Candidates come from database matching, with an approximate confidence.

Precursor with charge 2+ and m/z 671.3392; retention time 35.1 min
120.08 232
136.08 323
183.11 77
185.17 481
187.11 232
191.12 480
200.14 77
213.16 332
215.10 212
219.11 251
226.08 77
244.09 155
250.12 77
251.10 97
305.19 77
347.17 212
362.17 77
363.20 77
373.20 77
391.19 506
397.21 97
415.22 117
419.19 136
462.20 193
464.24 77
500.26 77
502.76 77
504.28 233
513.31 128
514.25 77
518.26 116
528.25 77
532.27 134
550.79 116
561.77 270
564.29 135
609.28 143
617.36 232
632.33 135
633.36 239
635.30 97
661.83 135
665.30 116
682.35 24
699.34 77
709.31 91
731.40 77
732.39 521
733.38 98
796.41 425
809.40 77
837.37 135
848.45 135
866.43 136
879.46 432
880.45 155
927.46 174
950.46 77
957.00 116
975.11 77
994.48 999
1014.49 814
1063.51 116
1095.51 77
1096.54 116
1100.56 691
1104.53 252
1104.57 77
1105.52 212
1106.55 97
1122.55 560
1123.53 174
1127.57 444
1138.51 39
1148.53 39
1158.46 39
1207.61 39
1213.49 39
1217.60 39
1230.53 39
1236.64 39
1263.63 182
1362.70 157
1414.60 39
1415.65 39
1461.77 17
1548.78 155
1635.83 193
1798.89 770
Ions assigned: 136.08 -> immonium Y; 187.11 -> a2; 215.10 -> b2; 305.19 -> y3; 397.21 -> b4-H2O; 415.22 -> b4; 464.24 -> y8 2+; 528.25 -> b5-H2O; 564.29 -> y10 2+; 633.36 -> y6; 709.31 -> b6; 796.41 -> y7; 927.46 -> y8; 1014.49 -> y9; 1127.57 -> y10
Best hit: DVISMYSQITGK (prob. 0.99)
Modified residues: none | Formula: C58H96N14O20S | Calculated mass: 1340.6646 Da | Error: -0.6 ppm | Share of listed intensity explained: 21% | Backbone bonds with an ion: 6 of 11 | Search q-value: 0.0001 | Taxon: Actinidia chinensis | Neutral mass: 1340.664 Da | Stretches of unproven order: D1-V2, S7-I9, T10-K12
Probable co-eluting peptide: VLYSSVVYPHNYGFIPR, 3+, precursor 671.02. Ions: 213.16 -> b2; 1100.56 -> y9; 1263.63 -> y10; 1362.70 -> y11; 1461.77 -> y12; 1635.83 -> y14; 1798.89 -> y15

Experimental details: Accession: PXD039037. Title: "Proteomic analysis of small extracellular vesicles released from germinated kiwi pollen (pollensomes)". The sample comes from Actinidia chinensis. EVs pelleted by ultracentrifugation (100000 g) from germination medium, lysed in RIPA, S-trap trypsin digestion, RP-HPLC (C18 microflow) on TripleTOF 6600+, data-dependent acquisition (Top 30). Experimental condition: material: extracellular vesicles from pollen; treatment: germinated pollen; medium: germination medium (10% sucrose, boric acid, calcium nitrate). Digestion protease: trypsin. Mass spectrometer: TripleTOF 6600.